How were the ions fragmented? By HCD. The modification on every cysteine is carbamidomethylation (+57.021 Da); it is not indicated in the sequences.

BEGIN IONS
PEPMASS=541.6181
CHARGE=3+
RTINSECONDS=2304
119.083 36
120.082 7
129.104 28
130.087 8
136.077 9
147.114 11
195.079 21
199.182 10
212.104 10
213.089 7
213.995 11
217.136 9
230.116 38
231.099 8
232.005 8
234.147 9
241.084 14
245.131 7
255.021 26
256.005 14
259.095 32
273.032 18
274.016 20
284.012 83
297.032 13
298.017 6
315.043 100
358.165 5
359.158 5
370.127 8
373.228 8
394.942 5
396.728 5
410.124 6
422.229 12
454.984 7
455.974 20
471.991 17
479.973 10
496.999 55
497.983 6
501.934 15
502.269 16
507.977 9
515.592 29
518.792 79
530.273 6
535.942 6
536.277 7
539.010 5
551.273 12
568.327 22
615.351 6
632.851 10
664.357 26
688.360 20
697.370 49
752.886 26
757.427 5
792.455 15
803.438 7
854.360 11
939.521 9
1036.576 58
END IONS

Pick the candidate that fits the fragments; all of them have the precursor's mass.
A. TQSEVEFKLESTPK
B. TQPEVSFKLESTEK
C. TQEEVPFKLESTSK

C, which is TQEEVPFKLESTSK. Matches (b and y ions) = 3 for A, 3 for B and 15 for C.

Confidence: 0.99
Peak annotations:
120.082 immonium F
129.104 y1-H2O
130.087 y1-NH3
147.114 y1
212.104 b2-H2O
213.089 b2-NH3
230.116 b2
234.147 y2
358.165 internal EEV
359.158 b3
373.228 internal PFK
396.728 y7^2
422.229 y4
518.792 y9^2
535.942 p-NH3^3
536.277 p-NH3^3 13C
551.273 y5
568.327 y10^2
632.851 y11^2
664.357 y6
688.360 y12-H2O^2
697.370 y12^2
752.886 y13-NH3^2
792.455 y7
939.521 y8
1036.576 y9